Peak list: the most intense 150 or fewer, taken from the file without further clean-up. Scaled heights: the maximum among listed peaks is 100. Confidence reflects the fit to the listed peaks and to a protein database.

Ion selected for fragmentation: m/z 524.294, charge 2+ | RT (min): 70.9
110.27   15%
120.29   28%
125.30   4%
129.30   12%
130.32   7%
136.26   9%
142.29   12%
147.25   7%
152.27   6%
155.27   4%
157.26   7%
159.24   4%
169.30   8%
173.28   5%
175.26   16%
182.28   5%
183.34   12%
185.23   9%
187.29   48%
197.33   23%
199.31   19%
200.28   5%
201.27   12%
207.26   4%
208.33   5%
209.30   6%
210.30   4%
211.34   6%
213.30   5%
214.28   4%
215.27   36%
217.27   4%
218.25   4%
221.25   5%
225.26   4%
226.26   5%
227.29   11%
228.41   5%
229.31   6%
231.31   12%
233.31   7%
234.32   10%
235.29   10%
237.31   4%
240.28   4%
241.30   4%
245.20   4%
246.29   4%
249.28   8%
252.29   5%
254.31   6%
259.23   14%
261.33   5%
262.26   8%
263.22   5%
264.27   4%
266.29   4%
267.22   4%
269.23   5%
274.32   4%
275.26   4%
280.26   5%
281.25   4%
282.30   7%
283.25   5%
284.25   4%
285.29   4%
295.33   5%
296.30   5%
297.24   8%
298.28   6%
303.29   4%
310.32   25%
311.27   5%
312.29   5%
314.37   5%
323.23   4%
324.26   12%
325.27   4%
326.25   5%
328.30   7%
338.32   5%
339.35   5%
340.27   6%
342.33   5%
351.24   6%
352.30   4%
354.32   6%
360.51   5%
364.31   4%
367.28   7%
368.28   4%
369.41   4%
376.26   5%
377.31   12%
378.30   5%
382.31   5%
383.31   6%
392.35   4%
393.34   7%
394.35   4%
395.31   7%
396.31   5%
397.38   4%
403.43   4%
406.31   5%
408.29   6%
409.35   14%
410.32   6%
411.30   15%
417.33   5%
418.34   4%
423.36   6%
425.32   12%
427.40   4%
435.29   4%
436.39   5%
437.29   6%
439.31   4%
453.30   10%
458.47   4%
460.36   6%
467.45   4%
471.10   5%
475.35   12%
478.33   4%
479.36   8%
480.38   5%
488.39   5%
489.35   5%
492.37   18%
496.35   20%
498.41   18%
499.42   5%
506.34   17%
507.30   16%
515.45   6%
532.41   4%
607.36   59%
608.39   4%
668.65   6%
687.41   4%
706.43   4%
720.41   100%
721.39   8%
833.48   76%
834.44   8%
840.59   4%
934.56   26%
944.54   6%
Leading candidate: LTIIDW[Dioxidation]VR (strong, 85%)
Modifications: dioxidation on W6
Formula: C48H78N12O14
Calculated monoisotopic mass: 1046.5760 Da
Explained intensity: 33%
Bond coverage: 7 of 7
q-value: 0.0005
Peak annotations: y5 (720.41), y6 (833.48), y4 (607.36), a2 (187.29), b2 (215.27), y7 (934.56), b3-H2O (310.32), y3 (492.37), y1 (175.26), y3-NH3 (475.35), y6+i (834.44), y5+i (721.39), b3 (328.30), b4-H2O (423.36), y2 (274.32), y4+i (608.39)

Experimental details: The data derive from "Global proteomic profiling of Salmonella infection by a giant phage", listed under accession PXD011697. Conditions of this sample: organism: Salmonella enterica serovar Typhimurium; material: cells; medium: M9CA medium with glucose. Digestion enzyme: trypsin. MS instrument: Orbitrap Fusion Lumos. Fragment m/z values are accurate only to about 0.5.